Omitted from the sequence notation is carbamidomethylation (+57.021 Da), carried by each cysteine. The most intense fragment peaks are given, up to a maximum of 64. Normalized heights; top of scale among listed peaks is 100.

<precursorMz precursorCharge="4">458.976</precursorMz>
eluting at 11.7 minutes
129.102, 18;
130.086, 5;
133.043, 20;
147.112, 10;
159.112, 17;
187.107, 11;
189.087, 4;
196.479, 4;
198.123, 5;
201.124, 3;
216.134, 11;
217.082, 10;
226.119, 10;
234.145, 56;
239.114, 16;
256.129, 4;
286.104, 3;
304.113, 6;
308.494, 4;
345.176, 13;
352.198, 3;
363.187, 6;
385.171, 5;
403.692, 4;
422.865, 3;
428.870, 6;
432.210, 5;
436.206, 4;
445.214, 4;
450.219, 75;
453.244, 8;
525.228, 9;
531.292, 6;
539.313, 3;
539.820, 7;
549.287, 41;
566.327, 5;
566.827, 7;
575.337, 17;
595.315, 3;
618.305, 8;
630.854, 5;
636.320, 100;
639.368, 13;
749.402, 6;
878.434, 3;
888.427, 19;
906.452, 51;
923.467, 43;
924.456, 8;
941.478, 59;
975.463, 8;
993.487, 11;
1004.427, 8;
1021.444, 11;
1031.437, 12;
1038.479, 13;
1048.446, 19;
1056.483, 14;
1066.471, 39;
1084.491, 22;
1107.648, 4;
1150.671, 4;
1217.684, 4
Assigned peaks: y1+ = 147.112, y2+ = 234.145, y3+ = 363.187, y4+ = 450.219, y5+ = 549.287, y6+ = 636.320, y7+ = 749.402, b2+ = 239.114, b3+ = 352.198, b5+ = 595.315, b7+++ = 256.129, b9+ = 924.456, b10+ = 1084.491, b12+++ = 428.870, y1-H2O+ = 129.102, y1-NH3+ = 130.086, y2-H2O+ = 216.134, y3-H2O+ = 345.176, y4-H2O+ = 432.210, y6-H2O+ = 618.305, b8-NH3++ = 403.692, b9-H2O+ = 906.452, b10-H2O+ = 1066.471, a10+ = 1056.483, int SV-CO = 159.112, int SV = 187.107, int SE-CO = 189.087, int IS = 201.124, int SE = 217.082, int SES-H2O = 286.104, int SES = 304.113, immonium C(cam) = 133.043
Candidate: HTLKDNGGTCISVSESK
Match confidence: 99%
Molecular formula: C74H125N23O29S
Theoretical neutral mass: 1831.8734 Da
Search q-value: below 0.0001
Organism: Sordaria macrospora
Measured neutral mass: 1831.875 Da
Residues the ladder does not order: H1-T2, K4-D5, N6-G7, G8-T9

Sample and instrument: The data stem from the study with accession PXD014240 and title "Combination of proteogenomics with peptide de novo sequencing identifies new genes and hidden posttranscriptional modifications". The sample comes from Sordaria macrospora. The sample: strain: R19027 (wild type); genotype: wild type; genome: PRJNA391581; material: mycelium; time: 7 days; medium: BMM liquid medium; method: trypsin digestion, pH 8. The proteins were cleaved with trypsin.